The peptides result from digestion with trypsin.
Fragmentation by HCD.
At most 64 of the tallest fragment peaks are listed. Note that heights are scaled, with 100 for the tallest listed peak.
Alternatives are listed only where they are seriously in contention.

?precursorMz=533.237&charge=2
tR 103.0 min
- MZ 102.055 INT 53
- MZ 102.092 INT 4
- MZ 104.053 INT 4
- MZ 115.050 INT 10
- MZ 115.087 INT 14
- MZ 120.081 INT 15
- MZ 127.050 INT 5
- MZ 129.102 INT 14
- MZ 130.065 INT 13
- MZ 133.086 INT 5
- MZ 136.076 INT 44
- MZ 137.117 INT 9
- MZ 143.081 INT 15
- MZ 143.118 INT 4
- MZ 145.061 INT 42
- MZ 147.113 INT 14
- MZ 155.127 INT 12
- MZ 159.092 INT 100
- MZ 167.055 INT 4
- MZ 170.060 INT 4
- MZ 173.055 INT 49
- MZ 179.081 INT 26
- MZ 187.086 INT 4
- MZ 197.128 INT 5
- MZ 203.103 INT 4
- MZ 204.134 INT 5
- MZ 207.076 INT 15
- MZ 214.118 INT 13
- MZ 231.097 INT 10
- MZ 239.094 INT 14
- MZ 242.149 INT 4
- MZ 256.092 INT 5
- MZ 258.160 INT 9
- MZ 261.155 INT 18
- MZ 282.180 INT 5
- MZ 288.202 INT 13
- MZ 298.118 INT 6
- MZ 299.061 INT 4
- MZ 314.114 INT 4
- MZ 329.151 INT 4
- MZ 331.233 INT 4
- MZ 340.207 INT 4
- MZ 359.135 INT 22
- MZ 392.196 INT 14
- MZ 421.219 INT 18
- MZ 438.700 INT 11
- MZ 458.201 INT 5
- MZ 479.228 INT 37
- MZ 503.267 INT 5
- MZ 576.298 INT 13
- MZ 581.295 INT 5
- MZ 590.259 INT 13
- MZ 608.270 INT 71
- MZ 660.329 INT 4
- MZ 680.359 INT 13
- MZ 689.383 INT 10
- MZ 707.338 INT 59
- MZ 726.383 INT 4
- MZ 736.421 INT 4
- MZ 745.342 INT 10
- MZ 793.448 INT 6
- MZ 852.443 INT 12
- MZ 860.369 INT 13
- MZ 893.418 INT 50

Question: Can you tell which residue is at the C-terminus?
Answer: It is lysine (K).

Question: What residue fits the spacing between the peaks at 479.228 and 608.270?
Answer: That is a gap of 129.042, so it matches glutamate (E) (residue mass 129.043).

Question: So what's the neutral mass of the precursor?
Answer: A neutral mass of 1064.459 Da follows from (m/z − 1.00728) × 2.

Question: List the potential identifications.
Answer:
1) [+43.0058]-EWVESMGGK (0.99)

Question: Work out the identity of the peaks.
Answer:
imm. W: 159.092
y_6: 608.270
y_7: 707.338
imm. E: 102.055
y_8: 893.418
b_1: 173.055
a_1: 145.061
y_5: 479.228
b_2: 359.135
y_3: 261.155
y_1: 147.113
y_4: 392.196
y_1-H2O: 129.102
y_6-H2O: 590.259
y_8-NH3^2+: 438.700
internal-GG: 115.050
y_2: 204.134
b_3: 458.201
imm. M: 104.053

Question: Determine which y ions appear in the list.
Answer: y1, y2, y3, y4, y5, y6, y7 and y8.